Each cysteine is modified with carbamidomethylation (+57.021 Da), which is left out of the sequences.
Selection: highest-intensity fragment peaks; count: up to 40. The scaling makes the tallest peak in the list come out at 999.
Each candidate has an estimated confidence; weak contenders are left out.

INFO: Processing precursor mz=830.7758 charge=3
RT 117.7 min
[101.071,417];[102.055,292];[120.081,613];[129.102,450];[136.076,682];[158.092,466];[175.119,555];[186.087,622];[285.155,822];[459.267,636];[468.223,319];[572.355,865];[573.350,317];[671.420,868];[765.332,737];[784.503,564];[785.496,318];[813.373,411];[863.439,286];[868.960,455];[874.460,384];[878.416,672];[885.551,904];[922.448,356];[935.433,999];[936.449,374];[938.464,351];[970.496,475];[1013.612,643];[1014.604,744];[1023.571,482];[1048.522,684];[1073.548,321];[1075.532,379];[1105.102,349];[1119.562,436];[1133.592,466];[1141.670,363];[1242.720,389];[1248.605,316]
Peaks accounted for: 175.12 (y1), 459.27 (y4), 572.36 (y5), 671.42 (y6), 784.50 (y7), 885.55 (y8), 1013.61 (y9), 1141.67 (y10), 1242.72 (y11), 765.33 (b7), 878.42 (b8), 935.43 (b9), 468.22 (b9 2+), 1048.52 (b10), 1119.56 (b11), 1248.61 (b12), 1073.55 (b20 2+), 158.09 (y1-NH3), 285.16 (int. LNG), 101.07 (imm Q), 102.06 (imm E)
ID: HAGSPWEIGLAETQQTLVLNGLR
Confidence: secure
Elemental formula: C110H176N32O34 | Observed mass: 2489.306 Da | Order taken from the database: H1-E7, G21-L22

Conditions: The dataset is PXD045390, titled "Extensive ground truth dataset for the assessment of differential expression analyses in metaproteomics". Digestion was done with trypsin. Fragmentation was carried out by HCD, with Orbitrap Exploris 480 as the instrument.